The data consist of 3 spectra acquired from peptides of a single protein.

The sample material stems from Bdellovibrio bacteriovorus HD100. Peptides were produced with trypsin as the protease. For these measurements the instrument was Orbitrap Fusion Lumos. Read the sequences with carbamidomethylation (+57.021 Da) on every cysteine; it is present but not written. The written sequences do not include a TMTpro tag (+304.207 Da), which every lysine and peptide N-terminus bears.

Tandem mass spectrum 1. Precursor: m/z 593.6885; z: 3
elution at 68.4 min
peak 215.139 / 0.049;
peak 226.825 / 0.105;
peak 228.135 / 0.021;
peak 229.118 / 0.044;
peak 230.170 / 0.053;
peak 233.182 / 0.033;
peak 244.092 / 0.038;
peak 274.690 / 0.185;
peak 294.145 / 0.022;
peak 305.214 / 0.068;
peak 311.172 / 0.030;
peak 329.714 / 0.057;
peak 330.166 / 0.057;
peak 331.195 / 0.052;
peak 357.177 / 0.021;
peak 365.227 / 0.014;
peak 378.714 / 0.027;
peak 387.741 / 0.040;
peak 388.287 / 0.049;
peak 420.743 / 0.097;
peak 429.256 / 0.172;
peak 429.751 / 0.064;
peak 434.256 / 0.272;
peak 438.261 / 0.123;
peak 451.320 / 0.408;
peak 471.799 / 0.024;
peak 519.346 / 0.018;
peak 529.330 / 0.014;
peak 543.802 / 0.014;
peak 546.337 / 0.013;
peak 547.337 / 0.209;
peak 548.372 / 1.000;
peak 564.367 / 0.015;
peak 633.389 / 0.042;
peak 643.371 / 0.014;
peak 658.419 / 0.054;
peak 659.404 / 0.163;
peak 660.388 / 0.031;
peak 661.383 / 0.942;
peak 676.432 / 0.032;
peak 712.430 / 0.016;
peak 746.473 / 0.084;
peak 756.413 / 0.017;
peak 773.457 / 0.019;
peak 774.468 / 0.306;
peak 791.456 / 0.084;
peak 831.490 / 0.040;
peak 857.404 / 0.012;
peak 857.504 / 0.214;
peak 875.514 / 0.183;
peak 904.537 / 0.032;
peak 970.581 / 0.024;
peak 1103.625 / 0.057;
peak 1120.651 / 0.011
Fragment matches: 451.32 y1, 548.37 y2, 274.69 y2++, 676.43 y3, 791.46 y4, 904.54 y5, 434.26 b1, 547.34 b2, 661.38 b3, 774.47 b4, 875.51 b5, 1103.63 b7, 658.42 y3-H2O, 659.40 y3-NH3, 529.33 b2-H2O, 643.37 b3-H2O, 857.50 b5-H2O, 970.58 b6-H2O, 519.35 a2, 633.39 a3, 746.47 a4, 215.14 IT internal, 228.14 IN internal, 229.12 LD internal, 244.09 DQ internal, 330.17 TLD internal, 357.18 LDQ internal, 305.21 cleaved tag
Best hit: EINITLDQPK
Certainty: 99%

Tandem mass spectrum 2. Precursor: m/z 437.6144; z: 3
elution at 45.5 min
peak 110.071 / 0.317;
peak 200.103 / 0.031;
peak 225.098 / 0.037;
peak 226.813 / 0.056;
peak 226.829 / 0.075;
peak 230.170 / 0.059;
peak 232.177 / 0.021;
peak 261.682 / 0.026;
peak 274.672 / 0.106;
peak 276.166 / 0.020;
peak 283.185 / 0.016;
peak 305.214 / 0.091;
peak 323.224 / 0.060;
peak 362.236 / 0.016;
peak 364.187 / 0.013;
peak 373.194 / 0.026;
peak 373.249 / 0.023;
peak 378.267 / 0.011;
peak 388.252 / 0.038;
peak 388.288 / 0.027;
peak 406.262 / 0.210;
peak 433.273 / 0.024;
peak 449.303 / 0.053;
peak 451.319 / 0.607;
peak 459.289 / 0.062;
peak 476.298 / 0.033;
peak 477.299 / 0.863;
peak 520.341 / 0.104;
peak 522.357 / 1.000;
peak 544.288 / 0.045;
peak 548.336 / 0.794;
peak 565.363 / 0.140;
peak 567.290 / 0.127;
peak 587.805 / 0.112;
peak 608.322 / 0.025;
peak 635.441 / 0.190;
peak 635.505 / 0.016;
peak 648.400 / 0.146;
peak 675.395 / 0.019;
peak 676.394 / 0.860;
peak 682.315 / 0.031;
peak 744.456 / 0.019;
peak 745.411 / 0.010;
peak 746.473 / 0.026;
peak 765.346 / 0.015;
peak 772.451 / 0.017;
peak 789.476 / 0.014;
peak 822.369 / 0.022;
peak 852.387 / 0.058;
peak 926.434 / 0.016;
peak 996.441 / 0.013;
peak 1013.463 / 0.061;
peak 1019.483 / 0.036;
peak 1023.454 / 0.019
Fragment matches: 451.32 y1, 522.36 y2, 261.68 y2++, 635.44 y3, 406.26 b1, 477.30 b2, 548.34 b3, 676.39 b4, 789.48 b5, 746.47 y4-NH3, 459.29 b2-H2O, 772.45 b5-NH3, 378.27 a1, 449.30 a2, 520.34 a3, 648.40 a4, 200.10 AQ internal, 305.21 cleaved tag
Best hit: TAAQIAK
Certainty: 98%

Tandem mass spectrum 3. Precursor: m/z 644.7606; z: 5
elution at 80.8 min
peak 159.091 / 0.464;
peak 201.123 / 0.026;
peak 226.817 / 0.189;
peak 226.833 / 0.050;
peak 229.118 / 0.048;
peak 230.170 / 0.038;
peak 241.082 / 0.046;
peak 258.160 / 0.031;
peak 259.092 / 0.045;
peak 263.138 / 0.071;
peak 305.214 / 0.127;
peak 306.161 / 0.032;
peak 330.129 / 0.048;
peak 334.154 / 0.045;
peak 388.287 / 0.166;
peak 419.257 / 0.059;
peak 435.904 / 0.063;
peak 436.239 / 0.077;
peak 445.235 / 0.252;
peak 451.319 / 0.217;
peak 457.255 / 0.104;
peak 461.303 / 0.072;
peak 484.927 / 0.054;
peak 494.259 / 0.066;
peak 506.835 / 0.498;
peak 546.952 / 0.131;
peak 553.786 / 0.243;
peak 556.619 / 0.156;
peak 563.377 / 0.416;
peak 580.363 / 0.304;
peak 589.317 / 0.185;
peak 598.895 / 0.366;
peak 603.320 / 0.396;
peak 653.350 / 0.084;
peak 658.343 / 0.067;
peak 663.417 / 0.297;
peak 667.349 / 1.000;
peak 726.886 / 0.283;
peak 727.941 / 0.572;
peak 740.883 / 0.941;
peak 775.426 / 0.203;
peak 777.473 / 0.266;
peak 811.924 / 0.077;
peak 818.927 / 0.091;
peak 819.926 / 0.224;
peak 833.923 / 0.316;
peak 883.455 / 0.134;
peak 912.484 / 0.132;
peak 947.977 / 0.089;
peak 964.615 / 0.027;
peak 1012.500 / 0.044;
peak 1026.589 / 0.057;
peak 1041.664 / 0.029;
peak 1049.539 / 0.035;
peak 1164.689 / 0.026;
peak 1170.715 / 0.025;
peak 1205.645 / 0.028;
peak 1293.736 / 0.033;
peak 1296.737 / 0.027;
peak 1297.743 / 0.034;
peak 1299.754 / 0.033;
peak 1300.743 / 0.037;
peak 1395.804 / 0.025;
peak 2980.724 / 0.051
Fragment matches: 451.32 y1, 580.36 y2, 506.84 y3++, 563.38 y4++, 598.90 y5++, 663.42 y6++, 727.94 y7++, 777.47 y8++, 419.26 b1, 775.43 b4, 912.48 b5, 1049.54 b6, 553.79 b7++, 603.32 b8++, 667.35 b9++, 445.24 b9+++, 740.88 b10++, 494.26 b10+++, 833.92 b11++, 883.46 b12++, 947.98 b13++, 1012.50 b14++, 658.34 b9-H2O++, 201.12 VE-CO internal, 229.12 VE internal, 241.08 EE-H2O internal, 259.09 EE internal, 306.16 FW-CO internal, 330.13 EEA internal, 334.15 FW internal, 159.09 immonium W, 305.21 cleaved tag
Best hit: NIQDHHGVQFWVEEALKEK
Certainty: 99%

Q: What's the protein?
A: Glutathione S-transferase family protein (gst, Q6MIC7).

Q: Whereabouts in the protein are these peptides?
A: EINITLDQPK (41-50), TAAQIAK (51-57), NIQDHHGVQFWVEEALKEK (198-216).

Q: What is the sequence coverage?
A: 36 of 222 residues (16%).